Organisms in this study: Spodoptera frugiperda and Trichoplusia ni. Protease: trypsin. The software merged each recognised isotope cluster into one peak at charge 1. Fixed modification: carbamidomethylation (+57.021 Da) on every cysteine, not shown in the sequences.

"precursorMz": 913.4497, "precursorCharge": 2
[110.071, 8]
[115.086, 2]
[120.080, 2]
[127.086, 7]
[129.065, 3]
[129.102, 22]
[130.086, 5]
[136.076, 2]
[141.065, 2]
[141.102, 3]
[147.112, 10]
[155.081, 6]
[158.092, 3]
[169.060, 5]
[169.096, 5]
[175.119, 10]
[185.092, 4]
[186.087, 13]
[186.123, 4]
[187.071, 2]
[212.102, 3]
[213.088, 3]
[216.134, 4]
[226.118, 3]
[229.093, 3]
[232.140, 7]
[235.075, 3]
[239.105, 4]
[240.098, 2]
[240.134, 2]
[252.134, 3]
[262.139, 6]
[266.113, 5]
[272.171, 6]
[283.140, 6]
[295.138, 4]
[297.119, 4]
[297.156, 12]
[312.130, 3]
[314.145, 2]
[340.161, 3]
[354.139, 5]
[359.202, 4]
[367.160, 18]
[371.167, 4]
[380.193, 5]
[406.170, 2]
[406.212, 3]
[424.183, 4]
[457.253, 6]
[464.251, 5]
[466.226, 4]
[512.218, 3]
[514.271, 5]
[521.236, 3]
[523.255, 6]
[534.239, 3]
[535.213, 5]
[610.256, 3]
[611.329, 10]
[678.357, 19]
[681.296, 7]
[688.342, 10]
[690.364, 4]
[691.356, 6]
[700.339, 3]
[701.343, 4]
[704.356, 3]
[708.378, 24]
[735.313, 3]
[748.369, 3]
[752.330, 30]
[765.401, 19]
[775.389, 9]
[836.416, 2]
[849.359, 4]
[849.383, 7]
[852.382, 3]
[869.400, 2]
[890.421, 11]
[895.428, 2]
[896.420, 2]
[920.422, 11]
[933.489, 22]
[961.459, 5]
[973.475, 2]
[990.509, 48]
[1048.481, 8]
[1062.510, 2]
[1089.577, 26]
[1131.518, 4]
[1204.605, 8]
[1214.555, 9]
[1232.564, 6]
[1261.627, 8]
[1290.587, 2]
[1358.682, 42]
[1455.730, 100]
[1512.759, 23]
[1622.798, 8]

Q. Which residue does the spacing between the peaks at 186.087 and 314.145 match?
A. Peak-to-peak difference 128.058; matches glutamine (Q), residue mass 128.059.

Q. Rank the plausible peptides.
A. GQQGPPGDVGPAGPPGPQGR (confidence 99%)

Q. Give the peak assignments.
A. 175.119 y1; 232.140 y2; 457.253 y4; 514.271 y5; 611.329 y6; 708.378 y7; 765.401 y8; 933.489 y10; 990.509 y11; 1089.577 y12; 1204.605 y13; 1261.627 y14; 1358.682 y15; 1455.730 y16; 1512.759 y17; 186.087 b2; 314.145 b3; 371.167 b4; 691.356 y7-NH3; 748.369 y8-NH3; 973.475 y11-NH3; 1622.798 y18-H2O; 169.060 b2-NH3; 297.119 b3-NH3; 354.139 b4-NH3; 158.092 a2; 127.086 internal-GP-CO; 129.065 internal-AG; 141.102 internal-PA-CO; 155.081 internal-GP; 169.096 internal-PA; 226.118 internal-PQ; 252.134 internal-GPP; 283.140 internal-QGP; 340.161 internal-GPQG; 367.160 internal-PPGD; 380.193 internal-QGPP; 466.226 internal-PPGDV

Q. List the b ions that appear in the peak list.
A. b2, b3 and b4.

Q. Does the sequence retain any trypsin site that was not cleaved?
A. Count: 0.

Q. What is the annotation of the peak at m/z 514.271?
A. The annotation at m/z 514.271 is y5, which stands for the last 5 residues (GPQGR), charge 1+.